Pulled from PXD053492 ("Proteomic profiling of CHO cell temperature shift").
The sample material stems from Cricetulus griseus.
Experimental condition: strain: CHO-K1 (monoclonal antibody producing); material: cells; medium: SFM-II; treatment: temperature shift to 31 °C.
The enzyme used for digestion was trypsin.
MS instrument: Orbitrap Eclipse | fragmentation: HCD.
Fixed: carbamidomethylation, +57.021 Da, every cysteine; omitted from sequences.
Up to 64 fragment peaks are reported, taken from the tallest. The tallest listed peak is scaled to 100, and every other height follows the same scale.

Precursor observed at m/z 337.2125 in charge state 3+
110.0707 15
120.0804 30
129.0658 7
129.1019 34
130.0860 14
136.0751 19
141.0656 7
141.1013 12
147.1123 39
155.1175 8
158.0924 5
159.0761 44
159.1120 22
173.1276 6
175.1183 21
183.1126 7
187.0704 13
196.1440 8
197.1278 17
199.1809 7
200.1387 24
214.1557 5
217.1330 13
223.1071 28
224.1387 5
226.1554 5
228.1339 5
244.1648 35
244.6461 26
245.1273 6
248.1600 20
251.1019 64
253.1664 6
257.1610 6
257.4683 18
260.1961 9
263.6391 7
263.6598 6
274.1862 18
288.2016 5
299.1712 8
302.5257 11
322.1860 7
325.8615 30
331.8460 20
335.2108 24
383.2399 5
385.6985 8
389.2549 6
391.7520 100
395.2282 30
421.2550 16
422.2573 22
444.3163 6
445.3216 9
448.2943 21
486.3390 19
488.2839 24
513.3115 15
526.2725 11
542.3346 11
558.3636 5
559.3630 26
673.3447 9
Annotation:
175.1183,y1 +R
288.2016,y2 +L
513.3115,y4 +PQ
257.1610,y4 2+
335.2108,y5 2+ +R
391.7520,y6 2+ +L
448.2943,y7 2+ +I
228.1339,b2 +NI
158.0924,y1-NH3
383.2399,y6-NH3 2+
200.1387,a2
Candidate: NILRPQLR
ID confidence: near certain
Mods: none | Backbone bonds with an ion: 6 of 7 | Neutral mass: 1008.616 Da